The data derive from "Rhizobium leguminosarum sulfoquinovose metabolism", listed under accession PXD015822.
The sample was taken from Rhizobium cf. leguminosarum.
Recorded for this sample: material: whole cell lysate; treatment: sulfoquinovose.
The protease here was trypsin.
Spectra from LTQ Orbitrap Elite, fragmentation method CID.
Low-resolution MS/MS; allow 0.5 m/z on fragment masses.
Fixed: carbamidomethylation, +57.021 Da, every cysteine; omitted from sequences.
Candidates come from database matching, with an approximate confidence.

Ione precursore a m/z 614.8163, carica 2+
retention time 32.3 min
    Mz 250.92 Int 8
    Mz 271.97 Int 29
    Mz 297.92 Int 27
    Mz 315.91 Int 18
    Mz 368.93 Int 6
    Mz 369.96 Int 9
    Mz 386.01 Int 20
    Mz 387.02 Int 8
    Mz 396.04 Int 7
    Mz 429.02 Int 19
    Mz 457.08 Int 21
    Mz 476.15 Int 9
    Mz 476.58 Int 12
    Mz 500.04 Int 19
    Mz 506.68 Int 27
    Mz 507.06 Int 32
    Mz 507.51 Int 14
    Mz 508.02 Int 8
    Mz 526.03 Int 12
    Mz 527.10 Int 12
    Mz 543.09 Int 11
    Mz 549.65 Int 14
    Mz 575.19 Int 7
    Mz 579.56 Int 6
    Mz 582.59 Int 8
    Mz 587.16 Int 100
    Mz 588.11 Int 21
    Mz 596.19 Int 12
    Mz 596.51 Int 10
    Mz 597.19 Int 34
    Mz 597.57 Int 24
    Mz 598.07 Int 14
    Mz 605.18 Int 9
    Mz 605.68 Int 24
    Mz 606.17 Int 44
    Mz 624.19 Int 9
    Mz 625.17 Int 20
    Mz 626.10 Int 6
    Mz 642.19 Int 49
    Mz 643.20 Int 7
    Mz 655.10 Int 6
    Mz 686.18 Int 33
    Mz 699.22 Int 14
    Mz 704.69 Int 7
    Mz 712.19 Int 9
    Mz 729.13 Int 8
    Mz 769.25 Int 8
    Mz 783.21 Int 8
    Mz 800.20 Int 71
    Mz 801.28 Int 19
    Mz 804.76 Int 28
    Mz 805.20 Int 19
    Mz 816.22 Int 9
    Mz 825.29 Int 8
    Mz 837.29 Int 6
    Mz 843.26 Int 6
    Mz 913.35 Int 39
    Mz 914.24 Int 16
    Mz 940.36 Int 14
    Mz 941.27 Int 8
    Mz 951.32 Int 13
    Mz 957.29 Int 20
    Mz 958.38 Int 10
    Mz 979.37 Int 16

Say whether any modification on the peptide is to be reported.
None to report.

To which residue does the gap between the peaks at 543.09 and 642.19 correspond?
The gap comes to 99.10. The residue that fits is valine (V), residue mass 99.07.

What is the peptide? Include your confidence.
1) DTVLNVSNNPR | confident

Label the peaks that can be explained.
y2 = 271.97; y3 = 386.01; y4 = 500.04; y5 = 587.16; y6 = 686.18; y7 = 800.20; y8 = 913.35; y8++ = 457.08; y9++ = 507.06; b3 = 315.91; b4 = 429.02; b5 = 543.09; b6 = 642.19; b7 = 729.13; b8 = 843.26; b9 = 957.29; y3-NH3 = 368.93; y7-NH3 = 783.21; b3-H2O = 297.92; b5-NH3 = 526.03; b6-H2O = 624.19; b6-NH3 = 625.17; b7-NH3 = 712.19; b8-H2O = 825.29; precursor-H2O++ = 605.68; y5 M+1 = 588.11; b6-NH3 M+1 = 626.10; b6 M+1 = 643.20; y7 M+1 = 801.28; y8 M+1 = 914.24; b9 M+1 = 958.38

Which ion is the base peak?
That peak, m/z 587.16, is y5: the last 5 residues (SNNPR), charge 1+.

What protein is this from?
ABC transporter substrate-binding protein (A4U53_25290, A0A179BPG2, Rhizobium leguminosarum), residues 516 to 526 (other genes whose proteins hold it: 5).